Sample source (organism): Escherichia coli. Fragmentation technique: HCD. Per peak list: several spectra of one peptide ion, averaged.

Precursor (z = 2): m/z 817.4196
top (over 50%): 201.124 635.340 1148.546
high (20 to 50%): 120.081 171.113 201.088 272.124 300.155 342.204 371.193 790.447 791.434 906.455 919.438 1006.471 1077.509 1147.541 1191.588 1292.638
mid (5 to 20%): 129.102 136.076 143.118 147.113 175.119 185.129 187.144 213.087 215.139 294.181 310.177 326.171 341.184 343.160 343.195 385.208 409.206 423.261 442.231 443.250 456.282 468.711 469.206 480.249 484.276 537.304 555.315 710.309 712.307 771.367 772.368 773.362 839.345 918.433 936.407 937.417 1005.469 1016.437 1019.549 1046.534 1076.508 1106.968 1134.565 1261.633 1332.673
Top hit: DILTGS(+27.99)IDGVPDIYK
Confidence: 99%
PTMs: formylation on S6
Chemical formula: C73H116N16O26
Calculated monoisotopic mass: 1632.8247 Da
Protein match: Galactofuranose-binding protein YtfQ (ytfQ, P39325)
Location: 241-255
Species: Escherichia coli
Residues the ladder does not order: D1-L3, G9-V10, P11-D12
Peak annotations:
129.102: y1-H2O
136.076: immonium Y
147.113: y1
201.124: a2
272.124: internal DGV
310.177: y2
326.171: internal PDI
342.204: b3
385.208: internal IDGV
423.261: y3
443.250: b4
635.340: y5
791.434: y7
906.455: y8
1019.549: y9
1134.565: y10
1191.588: y11
1292.638: y12